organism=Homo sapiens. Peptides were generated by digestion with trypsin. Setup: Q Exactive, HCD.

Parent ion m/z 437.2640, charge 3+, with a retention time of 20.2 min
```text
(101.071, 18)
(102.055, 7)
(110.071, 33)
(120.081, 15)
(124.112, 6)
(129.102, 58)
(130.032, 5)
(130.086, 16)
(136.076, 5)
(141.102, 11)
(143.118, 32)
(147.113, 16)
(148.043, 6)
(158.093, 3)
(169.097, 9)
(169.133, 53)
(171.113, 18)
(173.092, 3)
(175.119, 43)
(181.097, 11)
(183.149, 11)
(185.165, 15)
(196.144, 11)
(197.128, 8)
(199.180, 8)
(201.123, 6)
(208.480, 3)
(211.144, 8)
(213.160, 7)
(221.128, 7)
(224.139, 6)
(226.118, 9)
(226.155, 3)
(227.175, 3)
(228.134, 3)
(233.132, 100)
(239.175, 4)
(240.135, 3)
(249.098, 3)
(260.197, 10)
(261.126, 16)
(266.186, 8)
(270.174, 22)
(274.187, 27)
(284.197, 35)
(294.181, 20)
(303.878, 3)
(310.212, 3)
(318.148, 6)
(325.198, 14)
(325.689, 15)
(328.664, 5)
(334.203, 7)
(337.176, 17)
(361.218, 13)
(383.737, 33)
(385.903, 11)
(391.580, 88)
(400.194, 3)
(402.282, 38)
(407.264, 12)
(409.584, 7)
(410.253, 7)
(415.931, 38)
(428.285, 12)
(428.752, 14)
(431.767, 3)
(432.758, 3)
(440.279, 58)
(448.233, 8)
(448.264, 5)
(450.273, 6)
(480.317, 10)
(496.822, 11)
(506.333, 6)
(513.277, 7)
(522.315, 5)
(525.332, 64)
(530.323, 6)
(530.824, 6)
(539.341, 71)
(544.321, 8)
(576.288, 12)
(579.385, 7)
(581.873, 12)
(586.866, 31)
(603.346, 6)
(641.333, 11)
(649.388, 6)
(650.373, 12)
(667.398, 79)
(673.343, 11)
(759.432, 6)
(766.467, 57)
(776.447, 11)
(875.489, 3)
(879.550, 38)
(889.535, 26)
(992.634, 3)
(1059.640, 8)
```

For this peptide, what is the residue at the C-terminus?
Arginine, i.e. R.

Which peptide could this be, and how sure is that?
M(ox)LGILVQHKVR [99%]

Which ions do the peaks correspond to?
ion	m/z
immonium Q	101.071
immonium H	110.071
int. LG-CO	143.118
y1-NH3	158.093
int. LG	171.113
y1	175.119
int. LV-CO	185.165
b2-CH4SO	197.128
int. IL-CO	199.180
int. LV	213.160
int. IL	227.175
int. VQ	228.134
a2	233.132
b2	261.126
y4 2+	270.174
y2	274.187
int. LGI	284.197
b3	318.148
y5-NH3 2+	325.689
y5 2+	334.203
y6 2+	383.737
y3	402.282
parent-CH4SO 3+	415.931
y7-NH3 2+	431.767
y7 2+	440.279
b5-CH4SO	480.317
y8 2+	496.822
y4-NH3	522.315
y9 2+	525.332
y4	539.341
b6-CH4SO	579.385
y10 2+	581.873
y5-NH3	650.373
y5	667.398
y6	766.467
y7	879.550
y8	992.634

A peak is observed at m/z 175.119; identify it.
The ion observed at m/z 175.119 is y1. It represents the last residue (R), charge 1+.

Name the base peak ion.
The peak at m/z 233.132 is a2: the first 2 residues (ML), charge 1+, minus CO.